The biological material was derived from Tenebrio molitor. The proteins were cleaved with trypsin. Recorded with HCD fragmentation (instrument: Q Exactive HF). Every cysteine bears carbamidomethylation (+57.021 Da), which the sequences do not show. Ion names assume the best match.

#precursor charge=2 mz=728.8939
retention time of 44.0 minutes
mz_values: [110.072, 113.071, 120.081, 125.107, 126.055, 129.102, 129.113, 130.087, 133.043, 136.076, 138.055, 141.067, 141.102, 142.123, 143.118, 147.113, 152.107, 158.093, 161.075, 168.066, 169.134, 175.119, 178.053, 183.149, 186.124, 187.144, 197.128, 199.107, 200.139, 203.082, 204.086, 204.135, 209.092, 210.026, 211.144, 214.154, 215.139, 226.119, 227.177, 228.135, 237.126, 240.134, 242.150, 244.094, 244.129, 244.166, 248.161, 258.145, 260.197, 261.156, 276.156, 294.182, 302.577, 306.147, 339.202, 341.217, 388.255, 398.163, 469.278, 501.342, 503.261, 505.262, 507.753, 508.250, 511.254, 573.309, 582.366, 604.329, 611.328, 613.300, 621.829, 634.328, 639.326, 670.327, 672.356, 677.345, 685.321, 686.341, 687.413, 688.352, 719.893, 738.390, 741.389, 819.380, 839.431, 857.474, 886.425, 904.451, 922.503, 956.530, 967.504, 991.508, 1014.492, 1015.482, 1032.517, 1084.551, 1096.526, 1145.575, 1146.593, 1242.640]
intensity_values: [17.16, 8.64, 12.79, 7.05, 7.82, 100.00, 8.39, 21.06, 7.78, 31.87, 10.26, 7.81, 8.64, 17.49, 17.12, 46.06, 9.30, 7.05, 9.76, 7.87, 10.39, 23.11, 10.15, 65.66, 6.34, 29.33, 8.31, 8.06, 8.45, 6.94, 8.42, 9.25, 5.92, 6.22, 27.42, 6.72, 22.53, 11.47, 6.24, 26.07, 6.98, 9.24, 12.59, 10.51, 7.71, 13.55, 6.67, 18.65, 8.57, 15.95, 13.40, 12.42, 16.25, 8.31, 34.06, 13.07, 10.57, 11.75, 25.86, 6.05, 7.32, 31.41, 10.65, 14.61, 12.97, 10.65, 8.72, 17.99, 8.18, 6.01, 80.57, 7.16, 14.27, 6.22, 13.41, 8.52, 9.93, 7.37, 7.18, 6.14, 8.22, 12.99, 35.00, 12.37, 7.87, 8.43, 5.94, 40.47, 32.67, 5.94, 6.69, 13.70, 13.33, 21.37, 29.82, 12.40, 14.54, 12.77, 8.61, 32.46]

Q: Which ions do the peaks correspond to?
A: 147.11 is y1 +K, 276.16 is y2 +E, 505.26 is y4 +TQ, 604.33 is y5 +V, 741.39 is y6 +H, 904.45 is y7 +Y, 1032.52 is y8 +Q, 573.31 is y9^2 +I, 1242.64 is y10 +P, 621.83 is y10^2, 672.36 is y11^2 +T, 215.14 is b2 +LT, 129.10 is y1-H2O, 130.09 is y1-NH3, 258.15 is y2-H2O, 1014.49 is y8-H2O, 1015.48 is y8-NH3, 507.75 is y8-H2O^2, 508.25 is y8-NH3^2, 197.13 is b2-H2O, 294.18 is b3-H2O, 187.14 is a2, 719.89 is prec-H2O^2, 339.20 is PIQ internal, 639.33 is PIQYH internal, 738.39 is PIQYHV internal, 110.07 is imm(H), 136.08 is imm(Y)

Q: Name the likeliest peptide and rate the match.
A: LTPIQYHVTQEK, 99%

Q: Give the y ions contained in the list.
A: y1, y2, y4, y5, y6, y7, y8, y9, y10 and y11.

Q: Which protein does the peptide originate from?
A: peptide-methionine (R)-S-oxide reductase (GEV33_007424, A0A8J6HJR7), residues 14 to 25.